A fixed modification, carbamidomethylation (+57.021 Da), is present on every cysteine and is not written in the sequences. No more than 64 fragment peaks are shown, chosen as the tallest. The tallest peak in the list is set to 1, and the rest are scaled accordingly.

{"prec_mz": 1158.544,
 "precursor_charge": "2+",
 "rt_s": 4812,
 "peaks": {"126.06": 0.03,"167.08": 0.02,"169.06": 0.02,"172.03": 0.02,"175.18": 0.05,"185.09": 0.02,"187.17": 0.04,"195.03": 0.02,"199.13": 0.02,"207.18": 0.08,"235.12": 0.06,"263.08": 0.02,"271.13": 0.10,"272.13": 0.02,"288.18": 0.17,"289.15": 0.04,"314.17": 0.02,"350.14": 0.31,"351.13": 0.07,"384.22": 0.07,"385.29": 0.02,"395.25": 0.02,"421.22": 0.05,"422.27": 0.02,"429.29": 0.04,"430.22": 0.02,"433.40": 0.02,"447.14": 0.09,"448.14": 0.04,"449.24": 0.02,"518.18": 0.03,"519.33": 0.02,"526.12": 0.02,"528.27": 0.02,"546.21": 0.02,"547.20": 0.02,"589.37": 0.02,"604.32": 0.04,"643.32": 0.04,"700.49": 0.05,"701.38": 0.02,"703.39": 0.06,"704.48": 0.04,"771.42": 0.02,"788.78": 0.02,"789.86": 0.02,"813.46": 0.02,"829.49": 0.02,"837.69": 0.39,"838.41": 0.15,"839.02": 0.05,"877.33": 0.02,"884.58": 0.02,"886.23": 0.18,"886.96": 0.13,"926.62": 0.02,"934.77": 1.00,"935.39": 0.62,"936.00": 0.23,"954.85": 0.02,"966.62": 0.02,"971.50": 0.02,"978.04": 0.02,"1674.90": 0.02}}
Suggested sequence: SFDVPPPPAEAGGEFDVSNDIR [very high]
PTMs: none; Calculated mass: 2315.0706 Da; Cleavages seen: 10 of 21; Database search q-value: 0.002; Measured neutral mass: 2315.073 Da; Residues the ladder does not order: S1-F2, P8-D16, S18-D20
Ions assigned: y1 (175.18), a2 (207.18), b2 (235.12), y2-NH3 (271.13), y2 (288.18), b3 (350.14), b3+i (351.13), a4 (421.22), b4 (449.24), a5 (518.18), b5-H2O (528.27), b5 (546.21), y5 (604.32), b6 (643.32), y6 (703.39), y15²⁺ (788.78), y16²⁺ (837.69), y17²⁺ (886.23), y18²⁺ (934.77)

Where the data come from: The study covers Rhizobium sp. Leaf68 and Sphingomonas sp. Leaf257. Two leaf commensal bacteria, Sphingomonas Leaf257 and Rhizobium Leaf68, were recovered from Arabidopsis phyllosphere after mono- or co-colonization and their proteomes compared. Growth on agar served as a reference to in planta conditions. The aim was to test whether co-occurrence shifts proteome allocation. Digested with trypsin. Instrument: Orbitrap Fusion (fragmentation by HCD). Fragments were measured at unit resolution, so match them within 0.5 m/z.